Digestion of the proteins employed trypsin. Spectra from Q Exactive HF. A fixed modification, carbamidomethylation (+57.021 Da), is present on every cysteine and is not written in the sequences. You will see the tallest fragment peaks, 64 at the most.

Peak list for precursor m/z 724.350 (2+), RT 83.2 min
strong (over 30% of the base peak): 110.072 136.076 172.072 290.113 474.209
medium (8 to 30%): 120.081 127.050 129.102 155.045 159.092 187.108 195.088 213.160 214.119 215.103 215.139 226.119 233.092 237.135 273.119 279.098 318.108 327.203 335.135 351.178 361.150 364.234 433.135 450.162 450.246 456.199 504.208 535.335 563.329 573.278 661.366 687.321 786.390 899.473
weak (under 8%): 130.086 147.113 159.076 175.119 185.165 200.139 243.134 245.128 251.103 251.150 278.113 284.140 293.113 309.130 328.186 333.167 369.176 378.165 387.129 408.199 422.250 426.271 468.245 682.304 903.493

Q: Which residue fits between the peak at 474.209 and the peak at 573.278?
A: gap=99.069; residue=valine (V); residue mass=99.068

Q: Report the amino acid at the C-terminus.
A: Phenylalanine, i.e. F.

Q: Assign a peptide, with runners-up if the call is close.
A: GNYDVLVNVHGGGF
Confidence: very strong

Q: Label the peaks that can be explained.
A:
110.072 immonium H
120.081 immonium F
136.076 immonium Y
155.045 b2-NH3
172.072 b2
185.165 int VL-CO
187.108 int DV-CO
195.088 int HG
213.160 int VL
214.119 int VN
215.103 int DV
237.135 int VH
251.103 int YD-CO
278.113 int NY
279.098 int YD
309.130 int HGGG
318.108 b3-NH3
327.203 int LVN
328.186 int DVL
335.135 b3
351.178 int NVH
378.165 int YDV
408.199 int NVHG
426.271 int VLVN
433.135 b4-NH3
450.162 b4
450.246 int VNVH
474.209 y5
573.278 y6
687.321 y7
786.390 y8
899.473 y9

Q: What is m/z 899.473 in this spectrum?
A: For m/z 899.473, the assignment is y9: the last 9 residues (LVNVHGGGF), charge 1+.

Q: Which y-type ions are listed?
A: y5, y6, y7, y8 and y9.

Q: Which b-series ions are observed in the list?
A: b2, b3 and b4.